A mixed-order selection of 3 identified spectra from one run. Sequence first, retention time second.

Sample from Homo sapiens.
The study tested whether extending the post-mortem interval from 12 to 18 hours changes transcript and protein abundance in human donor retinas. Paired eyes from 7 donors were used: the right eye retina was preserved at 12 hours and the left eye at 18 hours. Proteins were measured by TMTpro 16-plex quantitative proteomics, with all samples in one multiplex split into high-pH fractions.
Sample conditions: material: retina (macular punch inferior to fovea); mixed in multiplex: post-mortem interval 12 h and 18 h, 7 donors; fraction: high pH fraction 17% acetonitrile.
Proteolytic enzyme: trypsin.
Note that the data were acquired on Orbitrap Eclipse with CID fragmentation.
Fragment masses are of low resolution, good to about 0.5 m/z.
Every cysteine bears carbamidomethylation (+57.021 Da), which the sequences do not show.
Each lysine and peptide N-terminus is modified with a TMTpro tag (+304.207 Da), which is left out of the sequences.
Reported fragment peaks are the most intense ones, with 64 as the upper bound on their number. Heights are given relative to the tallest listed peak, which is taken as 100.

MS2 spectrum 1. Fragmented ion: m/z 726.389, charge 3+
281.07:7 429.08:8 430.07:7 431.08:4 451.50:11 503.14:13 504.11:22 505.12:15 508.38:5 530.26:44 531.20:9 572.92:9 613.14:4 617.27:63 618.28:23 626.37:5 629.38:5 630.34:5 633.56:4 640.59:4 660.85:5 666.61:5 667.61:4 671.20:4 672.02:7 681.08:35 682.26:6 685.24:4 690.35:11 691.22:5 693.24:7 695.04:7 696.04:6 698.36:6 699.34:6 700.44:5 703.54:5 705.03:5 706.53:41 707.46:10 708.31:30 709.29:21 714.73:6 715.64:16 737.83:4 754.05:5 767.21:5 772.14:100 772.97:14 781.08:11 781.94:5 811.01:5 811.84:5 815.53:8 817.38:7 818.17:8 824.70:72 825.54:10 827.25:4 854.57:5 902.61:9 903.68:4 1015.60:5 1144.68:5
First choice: LEELILEDTSLSPEER
Confidence: almost certain
Not ruled out: none in contention
What each peak is: 530.26 -> y4, 531.20 -> y4 iso1, 572.92 -> y10-H2O++ or b7++, 617.27 -> y5, 618.28 -> y5 iso1, 681.08 -> b9++, 695.04 -> y12++, 715.64 -> b10-H2O++, 772.14 -> b11-H2O++, 781.08 -> b11++, 817.38 -> y7, 824.70 -> b12++, 902.61 -> b5, 903.68 -> b5 iso1, 1015.60 -> b6, 1144.68 -> b7
Elution time: 91.4 minutes

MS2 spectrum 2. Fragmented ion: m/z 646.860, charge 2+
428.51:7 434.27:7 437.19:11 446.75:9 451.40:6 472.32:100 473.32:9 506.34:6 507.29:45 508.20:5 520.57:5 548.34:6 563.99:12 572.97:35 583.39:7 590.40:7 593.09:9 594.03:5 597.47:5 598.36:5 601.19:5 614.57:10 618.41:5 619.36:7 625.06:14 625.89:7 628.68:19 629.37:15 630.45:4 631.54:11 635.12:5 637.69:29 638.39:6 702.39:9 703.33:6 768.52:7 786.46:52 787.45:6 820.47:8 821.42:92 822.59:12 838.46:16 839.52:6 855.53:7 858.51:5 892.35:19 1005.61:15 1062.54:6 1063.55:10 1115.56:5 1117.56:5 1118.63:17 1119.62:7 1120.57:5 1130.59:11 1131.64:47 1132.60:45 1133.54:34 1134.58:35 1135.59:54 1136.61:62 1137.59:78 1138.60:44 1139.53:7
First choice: SDQADAILR
Confidence: almost certain
Not ruled out: none in contention
What each peak is: 451.40 -> y8++, 472.32 -> y4, 473.32 -> y4 iso1, 507.29 -> b2, 508.20 -> b2 iso1, 618.41 -> b3-NH3, 637.69 -> parent-H2O++, 768.52 -> y7-H2O, 786.46 -> y7, 787.45 -> y7 iso1, 821.42 -> b5, 822.59 -> b5 iso1, 892.35 -> b6, 1005.61 -> b7, 1118.63 -> b8, 1119.62 -> b8 iso1
Elution time: 41.1 minutes

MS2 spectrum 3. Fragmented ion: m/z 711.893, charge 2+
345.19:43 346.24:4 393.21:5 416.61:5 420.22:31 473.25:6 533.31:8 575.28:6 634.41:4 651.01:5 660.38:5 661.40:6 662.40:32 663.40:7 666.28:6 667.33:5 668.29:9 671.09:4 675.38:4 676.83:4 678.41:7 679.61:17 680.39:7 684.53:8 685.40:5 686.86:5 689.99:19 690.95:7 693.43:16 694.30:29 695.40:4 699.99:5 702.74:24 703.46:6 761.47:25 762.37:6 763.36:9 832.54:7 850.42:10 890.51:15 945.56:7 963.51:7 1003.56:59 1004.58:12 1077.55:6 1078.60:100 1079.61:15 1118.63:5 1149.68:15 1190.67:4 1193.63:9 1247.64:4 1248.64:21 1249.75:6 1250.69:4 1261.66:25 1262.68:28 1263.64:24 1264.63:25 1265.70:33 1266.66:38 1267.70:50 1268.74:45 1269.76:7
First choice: DIETSLDAVR
Confidence: almost certain
Not ruled out: none in contention
What each peak is: 345.19 -> y3, 420.22 -> b1, 533.31 -> b2, 634.41 -> a3, 660.38 -> y6, 662.40 -> b3, 663.40 -> b3 iso1, 702.74 -> parent-H2O++, 761.47 -> y7, 762.37 -> y7 iso1, 763.36 -> b4, 832.54 -> b5-H2O, 850.42 -> b5, 890.51 -> y8, 945.56 -> b6-H2O, 963.51 -> b6, 1003.56 -> y9, 1004.58 -> y9 iso1, 1078.60 -> b7, 1079.61 -> b7 iso1, 1149.68 -> b8, 1248.64 -> b9, 1249.75 -> b9 iso1
Elution time: 54.9 minutes